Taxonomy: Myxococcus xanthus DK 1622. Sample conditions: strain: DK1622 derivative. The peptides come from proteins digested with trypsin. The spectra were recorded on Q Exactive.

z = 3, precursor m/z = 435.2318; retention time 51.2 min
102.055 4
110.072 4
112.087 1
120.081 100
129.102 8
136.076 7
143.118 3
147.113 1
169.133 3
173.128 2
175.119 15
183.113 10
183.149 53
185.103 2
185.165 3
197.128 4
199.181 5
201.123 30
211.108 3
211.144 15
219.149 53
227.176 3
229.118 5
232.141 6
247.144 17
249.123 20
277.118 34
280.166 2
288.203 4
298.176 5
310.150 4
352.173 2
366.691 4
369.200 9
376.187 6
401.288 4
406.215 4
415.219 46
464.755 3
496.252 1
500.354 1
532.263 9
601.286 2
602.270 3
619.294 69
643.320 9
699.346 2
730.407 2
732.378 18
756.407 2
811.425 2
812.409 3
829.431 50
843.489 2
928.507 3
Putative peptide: VFEVPISYHGR
Probability correct: 99%
Could also be: n/a
PTMs: none
Theoretical neutral mass: 1302.6721 Da
Explained intensity: 93%
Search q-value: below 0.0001
Protein: Glycosyl transferase, group 2 family protein (MXAN_6784, Q1CXH2)
Position in protein: 202-212
Neutral mass: 1302.674 Da
Identified fragments: 175.119 y(1), 232.141 y(2), 369.200 y(3), 185.103 y(3)++, 532.263 y(4), 619.294 y(5), 310.150 y(5)++, 732.378 y(6), 366.691 y(6)++, 829.431 y(7), 415.219 y(7)++, 928.507 y(8), 464.755 y(8)++, 247.144 b(2), 376.187 b(3), 352.173 y(3)-NH3, 601.286 y(5)-H2O, 602.270 y(5)-NH3, 811.425 y(7)-H2O, 812.409 y(7)-NH3, 406.215 y(7)-H2O++, 219.149 a(2), 169.133 internal VP-CO, 173.128 internal IS-CO, 183.113 internal IS-H2O, 183.149 internal PI-CO, 197.128 internal VP, 201.123 internal IS, 211.108 internal EV-H2O, 211.144 internal PI, 229.118 internal EV, 249.123 internal FE-CO, 277.118 internal FE, 280.166 internal PIS-H2O, 298.176 internal PIS, 102.055 imm E, 110.072 imm H, 112.087 imm R-NH3, 120.081 imm F, 136.076 imm Y